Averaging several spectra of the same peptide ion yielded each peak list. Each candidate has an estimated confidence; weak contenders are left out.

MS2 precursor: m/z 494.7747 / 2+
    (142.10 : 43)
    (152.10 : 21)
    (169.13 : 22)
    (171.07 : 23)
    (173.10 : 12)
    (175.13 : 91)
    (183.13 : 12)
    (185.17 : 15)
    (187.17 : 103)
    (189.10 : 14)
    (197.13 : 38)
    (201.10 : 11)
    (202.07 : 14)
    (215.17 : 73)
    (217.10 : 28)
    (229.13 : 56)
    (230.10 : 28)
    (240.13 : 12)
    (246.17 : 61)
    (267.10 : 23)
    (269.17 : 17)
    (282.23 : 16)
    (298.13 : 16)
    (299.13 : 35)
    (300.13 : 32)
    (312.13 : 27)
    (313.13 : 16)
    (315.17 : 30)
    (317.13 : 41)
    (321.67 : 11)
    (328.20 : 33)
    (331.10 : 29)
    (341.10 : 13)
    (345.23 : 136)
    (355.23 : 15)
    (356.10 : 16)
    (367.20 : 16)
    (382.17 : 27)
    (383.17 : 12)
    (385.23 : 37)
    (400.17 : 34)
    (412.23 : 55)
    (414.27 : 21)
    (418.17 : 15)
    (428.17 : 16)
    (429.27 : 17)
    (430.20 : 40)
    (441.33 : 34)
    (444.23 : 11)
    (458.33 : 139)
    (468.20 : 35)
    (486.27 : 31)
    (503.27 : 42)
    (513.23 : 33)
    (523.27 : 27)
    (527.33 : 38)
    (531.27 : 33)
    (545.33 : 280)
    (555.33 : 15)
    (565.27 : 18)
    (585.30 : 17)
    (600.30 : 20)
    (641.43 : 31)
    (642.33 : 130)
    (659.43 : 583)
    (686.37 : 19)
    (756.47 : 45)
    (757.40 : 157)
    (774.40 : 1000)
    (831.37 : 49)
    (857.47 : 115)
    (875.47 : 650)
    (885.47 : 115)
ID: LTDNSLVAR, secure, 99%
Modifications: none
Organism: Rattus norvegicus
Order taken from the database: none
Fragment ions: 175.13: y1, 187.17: a2, 197.13: b2-H2O, 215.17: b2, 229.13: y2-NH3, 246.17: y2, 312.13: b3-H2O, 328.20: y3-NH3, 345.23: y3, 441.33: y4-NH3, 458.33: y4, 503.27: a5, 513.23: b5-H2O, 527.33: y5-H2O, 531.27: b5, 545.33: y5, 641.43: y6-H2O, 642.33: y6-NH3, 659.43: y6, 756.47: y7-H2O, 757.40: y7-NH3, 774.40: y7, 857.47: y8-H2O, 875.47: y8

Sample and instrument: The origin of the sample is Rattus norvegicus. Fragmentation: CID. Fragment tolerance: 0.5 m/z.